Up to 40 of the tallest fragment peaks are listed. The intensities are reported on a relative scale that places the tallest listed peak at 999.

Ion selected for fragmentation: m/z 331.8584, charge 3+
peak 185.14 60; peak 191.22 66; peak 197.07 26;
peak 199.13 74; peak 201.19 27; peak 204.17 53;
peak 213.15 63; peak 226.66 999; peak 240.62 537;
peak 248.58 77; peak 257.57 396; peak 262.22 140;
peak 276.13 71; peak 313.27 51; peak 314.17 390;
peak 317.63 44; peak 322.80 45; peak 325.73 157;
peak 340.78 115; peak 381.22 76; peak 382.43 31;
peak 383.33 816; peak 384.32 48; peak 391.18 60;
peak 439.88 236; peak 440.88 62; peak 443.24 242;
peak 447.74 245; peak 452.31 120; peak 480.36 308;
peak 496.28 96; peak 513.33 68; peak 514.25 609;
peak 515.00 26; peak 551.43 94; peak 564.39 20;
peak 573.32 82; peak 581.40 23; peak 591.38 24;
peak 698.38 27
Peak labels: b5 2+ 257.57 | b3 314.17 | y3 381.22 | y4 480.36 | b5-H2O 496.28 | b5 514.25
Sequence: SIISIVYQA (prob. 95%)
Elemental formula: C46H76N10O14 | Monoisotopic mass: 992.5542 Da | Mass error: -0.9 ppm | Bonds covered: 3 of 8 | Protein match: Recombination inhibitory protein MutS2 (mutS2_1, A0A380EIR6) | Protein's organism: Staphylococcus aureus

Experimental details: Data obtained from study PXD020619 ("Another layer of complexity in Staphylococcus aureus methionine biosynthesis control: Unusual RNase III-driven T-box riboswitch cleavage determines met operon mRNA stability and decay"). Species of origin: Staphylococcus aureus subsp. aureus str. Newman. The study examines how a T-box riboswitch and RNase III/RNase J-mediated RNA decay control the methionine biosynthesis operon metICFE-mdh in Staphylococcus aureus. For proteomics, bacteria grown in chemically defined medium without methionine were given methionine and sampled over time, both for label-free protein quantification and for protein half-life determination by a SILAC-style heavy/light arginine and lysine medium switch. Digestion enzyme: trypsin. Fragment m/z values are accurate only to about 0.5.